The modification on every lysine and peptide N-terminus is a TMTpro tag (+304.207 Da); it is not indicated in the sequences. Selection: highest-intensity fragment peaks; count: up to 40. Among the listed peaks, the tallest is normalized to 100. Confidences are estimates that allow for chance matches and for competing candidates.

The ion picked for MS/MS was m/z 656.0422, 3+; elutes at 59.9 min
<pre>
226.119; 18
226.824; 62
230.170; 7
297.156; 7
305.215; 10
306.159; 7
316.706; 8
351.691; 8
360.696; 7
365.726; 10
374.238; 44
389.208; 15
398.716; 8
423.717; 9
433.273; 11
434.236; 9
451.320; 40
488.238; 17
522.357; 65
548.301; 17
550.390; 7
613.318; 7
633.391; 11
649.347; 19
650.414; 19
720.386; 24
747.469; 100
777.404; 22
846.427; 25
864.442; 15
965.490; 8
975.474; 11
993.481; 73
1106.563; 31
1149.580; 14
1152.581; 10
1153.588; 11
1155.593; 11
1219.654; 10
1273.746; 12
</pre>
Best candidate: QDTAGSELLPQAK (0.99)
PTMs: only the fixed ones; Elemental formula: C73[13C]14H146N18[15N]4O28; Calculated mass: 1965.1028 Da; Backbone bonds with an ion: 12 of 12; Residues the ladder does not order: none
Fragment ions:
<pre>
226.119; 18 <int PQ>
226.824; 62 <?>
230.170; 7 <?>
297.156; 7 <int PQA>
305.215; 10 <intact tag>
306.159; 7 <?>
316.706; 8 <?>
351.691; 8 <?>
360.696; 7 <?>
365.726; 10 <y4-17^2+>
374.238; 44 <y4^2+>
389.208; 15 <?>
398.716; 8 <?>
423.717; 9 <?>
433.273; 11 <b1>
434.236; 9 <?>
451.320; 40 <y1>
488.238; 17 <?>
522.357; 65 <y2>
548.301; 17 <b2>
550.390; 7 <?>
613.318; 7 <?>
633.391; 11 <y3-17>
649.347; 19 <b3>
650.414; 19 <y3>
720.386; 24 <b4>
747.469; 100 <y4>
777.404; 22 <b5>
846.427; 25 <b6-18>
864.442; 15 <b6>
965.490; 8 <a7>
975.474; 11 <b7-18>
993.481; 73 <b7>
1106.563; 31 <b8>
1149.580; 14 <?>
1152.581; 10 <?>
1153.588; 11 <?>
1155.593; 11 <?>
1219.654; 10 <b9>
1273.746; 12 <?>
</pre>

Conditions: Enzyme: trypsin. Spectra from Orbitrap Fusion Lumos.